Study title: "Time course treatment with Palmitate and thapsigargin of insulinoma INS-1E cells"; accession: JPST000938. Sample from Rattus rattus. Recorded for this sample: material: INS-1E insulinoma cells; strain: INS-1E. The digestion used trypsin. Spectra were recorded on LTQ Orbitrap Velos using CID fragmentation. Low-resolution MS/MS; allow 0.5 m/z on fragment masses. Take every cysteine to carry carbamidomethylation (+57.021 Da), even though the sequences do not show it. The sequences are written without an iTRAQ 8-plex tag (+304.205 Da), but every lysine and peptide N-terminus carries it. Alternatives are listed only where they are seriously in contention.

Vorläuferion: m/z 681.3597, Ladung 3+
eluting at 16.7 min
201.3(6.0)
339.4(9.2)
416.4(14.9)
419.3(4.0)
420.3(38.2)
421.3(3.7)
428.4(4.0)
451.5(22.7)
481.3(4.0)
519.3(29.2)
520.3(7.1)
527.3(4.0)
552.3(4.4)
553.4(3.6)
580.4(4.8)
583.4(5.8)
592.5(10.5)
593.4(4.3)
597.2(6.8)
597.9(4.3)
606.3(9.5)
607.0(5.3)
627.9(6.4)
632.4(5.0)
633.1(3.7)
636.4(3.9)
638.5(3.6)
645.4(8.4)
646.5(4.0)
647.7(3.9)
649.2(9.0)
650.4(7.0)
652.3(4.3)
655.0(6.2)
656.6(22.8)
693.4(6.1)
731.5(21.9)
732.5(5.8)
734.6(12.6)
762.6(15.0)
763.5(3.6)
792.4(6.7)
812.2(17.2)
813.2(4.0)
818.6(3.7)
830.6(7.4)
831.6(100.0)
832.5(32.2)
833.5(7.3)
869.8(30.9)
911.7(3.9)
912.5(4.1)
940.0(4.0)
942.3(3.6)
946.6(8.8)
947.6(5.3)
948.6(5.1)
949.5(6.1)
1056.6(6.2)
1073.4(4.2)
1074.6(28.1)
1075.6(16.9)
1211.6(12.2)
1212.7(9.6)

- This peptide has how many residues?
  Its length is 13 residues.

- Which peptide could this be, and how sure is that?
  DVPDSQQHPGPEK, 99%

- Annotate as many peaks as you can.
  y1 +K	451.5
y2 +E	580.4
y3²⁺ +P	339.4
y4 +G	734.6
y5 +P	831.6
y5²⁺	416.4
y9²⁺	656.6
y11²⁺ +PD	762.6
y12²⁺ +V	812.2
b1 +D	420.3
b2 +V	519.3
b4 +PD	731.5
b5 +S	818.6
b6 +Q	946.6
b7 +Q	1074.6
b8 +H	1211.6
b8²⁺	606.3
b9²⁺ +P	655.0
b7-H2O	1056.6
b1 M+1	421.3
b2 M+1	520.3
b4 M+1	732.5
y5 M+1	832.5
b6 M+1	947.6
b7 M+1	1075.6
b8 M+1	1212.7

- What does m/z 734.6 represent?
  m/z 734.6 is due to y4, that is, the last 4 residues (GPEK), charge 1+.

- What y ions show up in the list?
  y1, y2, y3, y4, y5, y9, y11 and y12.